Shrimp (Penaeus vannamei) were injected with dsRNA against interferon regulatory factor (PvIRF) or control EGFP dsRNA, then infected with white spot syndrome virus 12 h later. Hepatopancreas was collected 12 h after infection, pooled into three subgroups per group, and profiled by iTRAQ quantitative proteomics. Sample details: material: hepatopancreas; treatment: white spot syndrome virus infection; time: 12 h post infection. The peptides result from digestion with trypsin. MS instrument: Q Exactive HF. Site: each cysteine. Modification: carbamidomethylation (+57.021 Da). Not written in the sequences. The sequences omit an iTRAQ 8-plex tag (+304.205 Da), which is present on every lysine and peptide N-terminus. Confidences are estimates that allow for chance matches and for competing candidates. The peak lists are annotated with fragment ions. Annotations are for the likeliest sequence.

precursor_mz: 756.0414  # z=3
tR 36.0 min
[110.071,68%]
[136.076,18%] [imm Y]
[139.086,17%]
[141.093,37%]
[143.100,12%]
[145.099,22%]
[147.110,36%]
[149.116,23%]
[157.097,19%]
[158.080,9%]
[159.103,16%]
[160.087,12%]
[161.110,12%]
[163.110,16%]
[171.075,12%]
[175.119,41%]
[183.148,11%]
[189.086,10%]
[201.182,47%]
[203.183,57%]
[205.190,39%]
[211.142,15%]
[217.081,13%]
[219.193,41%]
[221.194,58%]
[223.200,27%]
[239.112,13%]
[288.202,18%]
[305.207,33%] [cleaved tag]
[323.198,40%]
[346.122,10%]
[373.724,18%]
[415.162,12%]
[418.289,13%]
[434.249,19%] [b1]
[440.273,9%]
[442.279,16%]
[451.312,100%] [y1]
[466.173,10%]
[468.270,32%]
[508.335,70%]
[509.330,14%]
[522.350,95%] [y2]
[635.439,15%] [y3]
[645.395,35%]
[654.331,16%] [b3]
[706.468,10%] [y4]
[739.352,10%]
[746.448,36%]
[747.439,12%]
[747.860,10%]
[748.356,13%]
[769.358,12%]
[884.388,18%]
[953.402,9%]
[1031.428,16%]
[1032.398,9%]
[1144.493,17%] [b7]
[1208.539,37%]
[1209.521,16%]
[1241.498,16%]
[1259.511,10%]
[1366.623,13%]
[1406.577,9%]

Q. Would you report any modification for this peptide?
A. Nope.

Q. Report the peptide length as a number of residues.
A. It has 15 residues.

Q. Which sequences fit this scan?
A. EYGCCGLSEEAAIAK, 99%